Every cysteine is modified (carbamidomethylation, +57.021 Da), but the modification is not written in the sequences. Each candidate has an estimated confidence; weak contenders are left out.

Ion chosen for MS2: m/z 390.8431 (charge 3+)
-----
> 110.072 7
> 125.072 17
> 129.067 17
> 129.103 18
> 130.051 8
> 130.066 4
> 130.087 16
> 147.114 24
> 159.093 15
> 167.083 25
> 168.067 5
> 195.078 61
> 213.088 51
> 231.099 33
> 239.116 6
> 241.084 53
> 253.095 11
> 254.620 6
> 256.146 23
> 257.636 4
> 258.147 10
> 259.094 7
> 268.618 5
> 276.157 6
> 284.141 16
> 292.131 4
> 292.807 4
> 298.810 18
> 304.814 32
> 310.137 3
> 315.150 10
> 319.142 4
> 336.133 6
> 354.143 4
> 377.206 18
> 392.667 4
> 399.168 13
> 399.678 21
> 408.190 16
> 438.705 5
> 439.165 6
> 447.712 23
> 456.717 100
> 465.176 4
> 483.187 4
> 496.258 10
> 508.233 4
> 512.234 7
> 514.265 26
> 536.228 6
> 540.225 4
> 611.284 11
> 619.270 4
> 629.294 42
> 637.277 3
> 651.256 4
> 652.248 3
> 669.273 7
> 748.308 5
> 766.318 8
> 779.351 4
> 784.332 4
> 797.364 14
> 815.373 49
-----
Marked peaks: 147.114 [y1 +K] | 276.157 [y2 +E] | 377.206 [y3 +T] | 514.265 [y4 +H] | 257.636 [y4^2] | 629.294 [y5 +D] | 315.150 [y5^2] | 815.373 [y6 +W] | 408.190 [y6^2] | 456.717 [y7^2 +P] | 304.814 [y7^3] | 259.094 [b2 +EE] | 129.103 [y1-18] | 130.087 [y1-17] | 258.147 [y2-18] | 496.258 [y4-18] | 611.284 [y5-18] | 797.364 [y6-18] | 399.678 [y6-17^2] | 447.712 [y7-18^2] | 512.234 [y8-18^2] | 241.084 [b2-18] | 231.099 [a2] | 239.116 [internal HT] | 253.095 [internal DH] | 256.146 [internal PW-28] | 284.141 [internal PW] | 336.133 [internal DHT-18] | 354.143 [internal DHT] | 399.168 [internal PWD] | 483.187 [internal DHTE] | 536.228 [internal PWDH] | 540.225 [internal WDHT] | 637.277 [internal PWDHT] | 766.318 [internal PWDHTE] | 110.072 [Imm-H] | 159.093 [Imm-W]
Rank 1: EEPWDHTEK (0.99)
PTMs: none; Precursor mass error: +7.3 ppm; Matched intensity: 70%; Backbone bonds with an ion: 7 of 8; Order not fixed by the main ion series: none

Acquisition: Sample from Homo sapiens. The digesting enzyme was trypsin. The technique used to fragment the peptides was HCD.